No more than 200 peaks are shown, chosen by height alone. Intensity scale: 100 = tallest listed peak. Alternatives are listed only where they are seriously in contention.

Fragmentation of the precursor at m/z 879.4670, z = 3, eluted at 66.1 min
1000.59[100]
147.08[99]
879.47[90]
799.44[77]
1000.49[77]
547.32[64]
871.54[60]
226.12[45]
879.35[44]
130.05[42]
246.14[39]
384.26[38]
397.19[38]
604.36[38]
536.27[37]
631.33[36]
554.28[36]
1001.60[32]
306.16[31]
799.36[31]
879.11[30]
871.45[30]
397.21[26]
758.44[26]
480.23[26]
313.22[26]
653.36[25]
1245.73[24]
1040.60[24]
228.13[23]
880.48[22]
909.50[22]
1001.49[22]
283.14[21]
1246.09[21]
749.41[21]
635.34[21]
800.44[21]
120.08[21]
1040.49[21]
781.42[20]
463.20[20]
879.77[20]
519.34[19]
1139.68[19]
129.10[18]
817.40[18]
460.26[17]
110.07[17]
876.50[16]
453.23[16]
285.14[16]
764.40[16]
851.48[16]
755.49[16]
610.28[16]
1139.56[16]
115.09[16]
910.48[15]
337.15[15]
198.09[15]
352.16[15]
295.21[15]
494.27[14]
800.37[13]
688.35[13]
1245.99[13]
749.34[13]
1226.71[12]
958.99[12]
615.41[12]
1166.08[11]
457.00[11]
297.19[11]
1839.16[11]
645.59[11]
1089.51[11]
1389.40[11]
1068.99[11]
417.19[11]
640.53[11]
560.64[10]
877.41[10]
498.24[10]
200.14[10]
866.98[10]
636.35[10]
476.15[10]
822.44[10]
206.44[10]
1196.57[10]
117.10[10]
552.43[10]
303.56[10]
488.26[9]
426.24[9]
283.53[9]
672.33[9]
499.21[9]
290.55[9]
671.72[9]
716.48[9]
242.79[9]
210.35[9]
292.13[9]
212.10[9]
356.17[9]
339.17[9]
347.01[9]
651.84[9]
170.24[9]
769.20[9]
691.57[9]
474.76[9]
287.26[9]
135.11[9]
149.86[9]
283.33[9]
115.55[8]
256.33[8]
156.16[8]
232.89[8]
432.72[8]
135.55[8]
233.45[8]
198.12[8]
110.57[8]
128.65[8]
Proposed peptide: KAIAYGPGIEPQGNTVLQPAHFTVQ
Reliability: probable, 90%
Could also be: -
PTMs: none; Molecular formula: C120H186N32O35; Theoretical neutral mass: 2635.3758 Da; Precursor error: +1.3 ppm; Intensity explained: 22%; Cleavages seen: 7 of 24; From protein: Filamin-C (FLNC, Q14315); Residues: 277-301; Taxon: Homo sapiens
Peak labels:
110.07 imm H
120.08 imm F
130.05 y1-NH3
147.08 y1
200.14 b2
212.10 internal-GPG
228.13 y2-H2O
246.14 y2
283.14 internal-PQG
292.13 internal-AYG
295.21 b3-H2O
306.16 internal-PAH
313.22 b3
356.17 internal-AHF
384.26 b4
397.19 internal-PQGN
397.21 internal-PGIE
494.27 y4
547.32 b5
910.48 b18-H2O 2+

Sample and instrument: In terms of species, the sample is from Homo sapiens. Precursor fragmentation: HCD.